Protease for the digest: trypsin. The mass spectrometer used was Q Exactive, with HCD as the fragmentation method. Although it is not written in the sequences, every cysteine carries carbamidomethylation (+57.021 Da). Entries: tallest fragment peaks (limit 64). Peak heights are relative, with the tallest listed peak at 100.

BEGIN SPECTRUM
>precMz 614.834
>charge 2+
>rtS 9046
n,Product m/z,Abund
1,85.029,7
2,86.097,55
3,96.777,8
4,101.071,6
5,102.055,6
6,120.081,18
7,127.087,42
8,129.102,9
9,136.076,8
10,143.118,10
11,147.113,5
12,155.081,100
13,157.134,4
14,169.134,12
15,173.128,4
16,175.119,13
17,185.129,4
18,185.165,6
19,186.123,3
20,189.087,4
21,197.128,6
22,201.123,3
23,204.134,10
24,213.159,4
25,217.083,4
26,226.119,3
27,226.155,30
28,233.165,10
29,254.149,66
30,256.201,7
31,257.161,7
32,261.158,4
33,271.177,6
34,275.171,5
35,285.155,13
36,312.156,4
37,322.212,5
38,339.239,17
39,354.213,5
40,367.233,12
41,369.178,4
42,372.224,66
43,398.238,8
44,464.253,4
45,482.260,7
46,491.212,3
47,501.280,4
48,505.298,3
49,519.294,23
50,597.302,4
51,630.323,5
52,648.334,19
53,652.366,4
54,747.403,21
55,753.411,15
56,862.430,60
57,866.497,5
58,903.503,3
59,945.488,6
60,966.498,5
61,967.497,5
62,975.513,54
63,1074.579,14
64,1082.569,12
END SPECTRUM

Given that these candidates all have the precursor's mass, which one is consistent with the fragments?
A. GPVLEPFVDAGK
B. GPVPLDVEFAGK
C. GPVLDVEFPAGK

C fits best. Matching b and y ions: 10 for A, 8 for B and 14 for C.

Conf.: 99%
Fragment annotation: 86.10 is imm. L/I, 102.06 is imm. E, 120.08 is imm. F, 127.09 is a2, 129.10 is y1-H2O, 147.11 is y1, 155.08 is b2, 169.13 is PV-CO internal, 185.17 is VL-CO internal, 186.12 is y2-H2O, 197.13 is PV internal, 204.13 is y2, 213.16 is VL internal, 226.12 is PAG internal, 226.16 is a3, 254.15 is b3, 257.16 is y3-H2O, 275.17 is y3, 339.24 is a4, 354.21 is y4-H2O, 367.23 is b4, 372.22 is y4, 464.25 is b5-H2O, 482.26 is b5, 491.21 is DVEF internal, 519.29 is y5, 630.32 is y6-H2O, 648.33 is y6, 747.40 is y7, 862.43 is y8, 975.51 is y9, 1074.58 is y10